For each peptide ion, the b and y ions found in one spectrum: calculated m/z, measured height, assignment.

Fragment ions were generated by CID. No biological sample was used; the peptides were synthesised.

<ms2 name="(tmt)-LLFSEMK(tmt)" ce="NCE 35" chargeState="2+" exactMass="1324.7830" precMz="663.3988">
<mz>343.254 376.276 456.338 507.316 603.407 636.359 690.439 723.391 819.481 870.459 950.522 983.543</mz>
<intensity>730 220 630 480 400 200 150 680 430 1000 150 930</intensity>
<assignment>"b_1" "y_1" "b_2" "y_2" "b_3" "y_3" "b_4" "y_4" "b_5" "y_5" "b_6" "y_6"</assignment>
</ms2>

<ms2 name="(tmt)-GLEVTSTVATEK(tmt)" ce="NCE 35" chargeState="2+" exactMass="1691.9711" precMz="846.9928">
<mz>287.192 376.276 400.276 439.263 482.779 505.318 529.318 533.303 582.837 606.366 628.387 647.359 677.403 703.901 729.434 776.472 816.466 877.519 917.514 964.551 1016.583 1065.599 1087.620 1164.667 1188.667 1293.710 1317.710 1406.794</mz>
<intensity>133 1000 167 17 33 767 817 67 67 400 533 167 667 167 383 467 683 400 233 500 283 783 283 383 367 183 300 67</intensity>
<assignment>"b_1" "y_1" "b_2" "y_6^2" "y_7^2" "y_2" "b_3" "y_8^2" "y_9^2" "y_3" "b_4" "y_10^2" "y_4" "y_11^2" "b_5" "y_5" "b_6" "y_6" "b_7" "y_7" "b_8" "y_8" "b_9" "y_9" "b_10" "y_10" "b_11" "y_11"</assignment>
</ms2>

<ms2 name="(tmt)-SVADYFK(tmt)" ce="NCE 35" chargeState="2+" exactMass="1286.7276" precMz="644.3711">
<mz>317.202 376.276 401.221 416.271 486.274 487.308 523.344 602.335 686.407 765.398 801.434 872.472 912.466 971.540</mz>
<intensity>70 70 1000 70 260 240 90 560 450 40 80 100 30 60</intensity>
<assignment>"b_1" "y_1" "y_4^2" "b_2" "y_6^2" "b_3" "y_2" "b_4" "y_3" "b_5" "y_4" "y_5" "b_6" "y_6"</assignment>
</ms2>

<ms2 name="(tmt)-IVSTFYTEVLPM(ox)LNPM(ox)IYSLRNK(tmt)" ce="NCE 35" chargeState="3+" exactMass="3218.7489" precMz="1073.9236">
<mz>635.363 683.889 777.471 846.536 919.497 940.534 976.039 1009.599 1025.573 1041.582 1140.618 1170.624 1222.150 1269.693 1366.771 1382.777 1389.724 1439.258 1480.814 1837.987</mz>
<intensity>111 222 222 111 778 333 222 333 444 1000 111 222 222 444 222 778 222 222 111 111</intensity>
<assignment>"y_8^2" "y_9^2" "b_5" "y_5" "y_13^2" "b_6" "y_14^2" "y_6" "y_15^2" "b_7" "y_17^2" "b_8" "y_18^2" "b_9" "y_9" "b_10" "y_21^2" "y_22^2" "y_10" "y_13"</assignment>
</ms2>

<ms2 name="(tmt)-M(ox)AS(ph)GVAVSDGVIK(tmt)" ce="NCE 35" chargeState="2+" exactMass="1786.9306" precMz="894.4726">
<mz>376.276 377.206 448.243 489.360 588.428 615.241 645.450 672.263 706.373 760.477 771.331 842.368 847.509 941.436 946.577 1017.614 1028.469 1116.683 1143.495 1173.704 1200.517 1299.585 1340.702 1411.740 1412.669</mz>
<intensity>230 80 40 140 20 10 1000 10 10 80 140 80 490 160 170 340 10 30 360 390 10 40 30 30 100</intensity>
<assignment>"y_1" "b_1" "b_2" "y_2" "y_3" "b_3" "y_4" "b_4" "y_12^2" "y_5" "b_5" "b_6" "y_6" "b_7" "y_7" "y_8" "b_8" "y_9" "b_9" "y_10" "b_10" "b_11" "y_11" "y_12" "b_12"</assignment>
</ms2>

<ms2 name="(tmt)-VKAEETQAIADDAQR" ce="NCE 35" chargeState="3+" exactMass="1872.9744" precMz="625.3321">
<mz>303.178 374.215 393.732 394.698 430.217 444.255 457.334 489.242 494.246 508.285 528.371 543.803 544.770 600.345 604.269 609.291 635.864 657.413 673.813 675.306 693.377 709.331 750.891 773.379 786.456 788.390 850.439 859.427 887.504 987.485 1086.599</mz>
<intensity>30 20 10 20 20 30 30 60 80 100 30 370 80 210 750 1000 120 50 20 340 70 30 80 30 130 250 130 200 20 30 10</intensity>
<assignment>"y_2" "y_3" "b_5^2" "y_7^2" "y_8^2" "b_6^2" "b_2" "y_4" "y_9^2" "b_7^2" "b_3" "b_8^2" "y_10^2" "b_9^2" "y_5" "y_11^2" "b_10^2" "b_4" "y_12^2" "y_6" "b_11^2" "y_13^2" "b_12^2" "y_14^2" "b_5" "y_7" "b_14^2" "y_8" "b_6" "y_9" "b_8"</assignment>
</ms2>

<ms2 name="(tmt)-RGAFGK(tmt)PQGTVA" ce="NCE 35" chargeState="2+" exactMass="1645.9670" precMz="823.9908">
<mz>386.271 443.293 465.285 514.330 538.342 572.304 586.869 650.898 661.398 679.409 718.420 729.933 779.467 929.562 986.583 1075.678 1133.652 1172.730 1204.689 1261.710 1300.789 1357.810</mz>
<intensity>110 20 20 50 440 210 50 440 120 330 90 1000 930 60 120 390 80 30 30 240 20 20</intensity>
<assignment>"b_1" "b_2" "y_7^2" "b_3" "b_6^2" "y_6" "b_7^2" "b_8^2" "b_4" "b_9^2" "b_5" "b_10^2" "b_11^2" "y_7" "y_8" "b_6" "y_9" "b_7" "y_10" "y_11" "b_8" "b_9"</assignment>
</ms2>

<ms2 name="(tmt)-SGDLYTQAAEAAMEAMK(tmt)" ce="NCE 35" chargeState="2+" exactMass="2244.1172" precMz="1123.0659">
<mz>317.202 376.276 489.251 507.316 578.353 602.335 626.317 707.396 765.398 822.402 838.436 866.446 909.474 980.511 994.504 1065.541 1136.578 1180.590 1251.627 1265.621 1336.658 1379.686 1407.695 1480.734 1538.736 1643.797 1667.778 1738.816 1756.881 1869.856 1871.908 1928.930</mz>
<intensity>45 455 1000 182 273 364 45 273 364 91 364 227 682 500 409 636 227 318 273 364 455 136 318 500 136 227 182 136 273 182 45 45</intensity>
<assignment>"b_1" "y_1" "b_3" "y_2" "y_3" "b_4" "y_10^2" "y_4" "b_5" "y_13^2" "y_5" "b_6" "y_6" "y_7" "b_7" "b_8" "b_9" "y_9" "y_10" "b_10" "b_11" "y_11" "b_12" "y_12" "b_13" "y_13" "b_14" "b_15" "y_14" "b_16" "y_15" "y_16"</assignment>
</ms2>

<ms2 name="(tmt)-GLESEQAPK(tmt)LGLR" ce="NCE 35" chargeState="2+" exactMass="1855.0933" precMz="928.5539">
<mz>287.192 288.203 345.224 400.276 456.813 458.309 492.332 529.318 556.361 616.350 620.882 664.398 699.903 728.920 745.393 756.445 784.956 785.462 815.566 841.498 873.452 912.619 944.489 983.656 1041.541 1111.715 1240.757 1327.790 1398.799 1456.832 1511.883 1568.905 1569.916 1681.989</mz>
<intensity>90 40 90 220 20 100 30 690 110 190 20 480 110 90 670 230 290 30 40 510 700 1000 520 380 30 540 210 750 140 260 140 50 110 260</intensity>
<assignment>"b_1" "y_2" "y_3" "b_2" "y_6^2" "y_4" "y_7^2" "b_3" "y_8^2" "b_4" "y_9^2" "y_10^2" "b_9^2" "y_11^2" "b_5" "b_10^2" "b_11^2" "y_12^2" "y_5" "b_12^2" "b_6" "y_6" "b_7" "y_7" "b_8" "y_8" "y_9" "y_10" "b_9" "y_11" "b_10" "b_11" "y_12" "b_12"</assignment>
</ms2>

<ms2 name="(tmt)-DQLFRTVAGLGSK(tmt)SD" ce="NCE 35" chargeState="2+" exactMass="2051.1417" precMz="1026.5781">
<mz>345.197 473.256 531.803 545.316 578.335 586.340 609.346 660.378 665.367 694.398 722.388 733.408 733.912 790.454 835.472 854.483 889.509 892.494 916.543 960.059 963.531 990.557 1062.599 1089.625 1160.662 1163.647 1217.684 1319.748 1330.768 1387.790 1466.816 1474.822 1579.901 1707.959</mz>
<intensity>40 20 10 10 20 40 10 20 30 20 150 70 20 30 50 1000 70 150 190 280 150 70 50 50 80 70 30 20 80 30 20 20 20 30</intensity>
<assignment>"b_1" "b_2" "y_9^2" "b_7^2" "y_3" "b_3" "b_9^2" "y_11^2" "y_4" "b_11^2" "y_5" "b_4" "y_12^2" "y_13^2" "y_6" "y_14^2" "b_5" "y_7" "b_13^2" "b_14^2" "y_8" "b_6" "y_9" "b_7" "b_8" "y_10" "b_9" "y_11" "b_10" "b_11" "y_12" "b_12" "y_13" "y_14"</assignment>
</ms2>

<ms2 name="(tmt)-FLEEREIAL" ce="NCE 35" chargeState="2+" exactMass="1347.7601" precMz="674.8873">
<mz>203.139 377.239 452.758 490.323 517.279 573.821 601.367 609.340 619.365 730.409 748.408 859.452 904.509 972.536 1033.552 1146.636 1217.673</mz>
<intensity>10 220 250 210 420 440 320 700 1000 850 340 180 20 360 20 40 20</intensity>
<assignment>"y_2" "b_1" "b_5^2" "b_2" "b_6^2" "b_7^2" "y_5" "b_8^2" "b_3" "y_6" "b_4" "y_7" "b_5" "y_8" "b_6" "b_7" "b_8"</assignment>
</ms2>

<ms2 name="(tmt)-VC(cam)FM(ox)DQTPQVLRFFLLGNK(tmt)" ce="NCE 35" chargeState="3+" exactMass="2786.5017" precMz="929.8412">
<mz>547.340 831.009 898.400 945.562 1230.142</mz>
<intensity>143 143 428 1000 143</intensity>
<assignment>"y_3" "y_12^2" "b_5" "y_14^2" "y_18^2"</assignment>
</ms2>

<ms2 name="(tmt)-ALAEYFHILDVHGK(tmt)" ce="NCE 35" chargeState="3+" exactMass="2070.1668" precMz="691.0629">
<mz>285.682 301.207 335.216 376.276 392.729 414.291 433.297 449.271 485.328 505.813 531.284 570.356 574.343 587.827 614.371 644.369 647.877 669.424 701.882 729.409 751.416 777.434 784.451 793.930 819.946 829.449 848.456 885.991 897.536 924.503 1010.620 1061.562 1147.678 1174.646 1287.730 1402.757 1501.825</mz>
<intensity>100 20 50 260 20 30 500 460 30 70 970 610 130 510 130 260 70 410 1000 90 330 150 290 20 240 50 100 30 360 420 70 70 10 30 10 30 20</intensity>
<assignment>"y_3^2" "b_1" "y_4^2" "y_1" "y_5^2" "b_2" "y_2" "y_6^2" "b_3" "y_7^2" "b_7^2" "y_3" "y_8^2" "b_8^2" "b_4" "b_9^2" "y_9^2" "y_4" "b_10^2" "y_10^2" "b_11^2" "b_5" "y_5" "y_11^2" "b_12^2" "y_12^2" "b_13^2" "y_13^2" "y_6" "b_6" "y_7" "b_7" "y_8" "b_8" "b_9" "b_10" "b_11"</assignment>
</ms2>

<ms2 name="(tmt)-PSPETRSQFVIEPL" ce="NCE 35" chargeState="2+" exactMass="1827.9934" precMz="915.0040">
<mz>414.255 556.799 630.333 640.350 679.867 736.409 741.398 800.930 849.457 897.499 1112.590 1189.658 1259.658 1358.727 1415.753 1471.811 1600.853</mz>
<intensity>29 43 130 72 232 232 14 1000 145 58 29 43 43 72 29 72 159</intensity>
<assignment>"b_2" "b_8^2" "b_9^2" "b_4" "b_10^2" "b_11^2" "b_5" "b_12^2" "b_13^2" "b_6" "b_8" "y_10" "b_9" "b_10" "y_12" "b_11" "b_12"</assignment>
</ms2>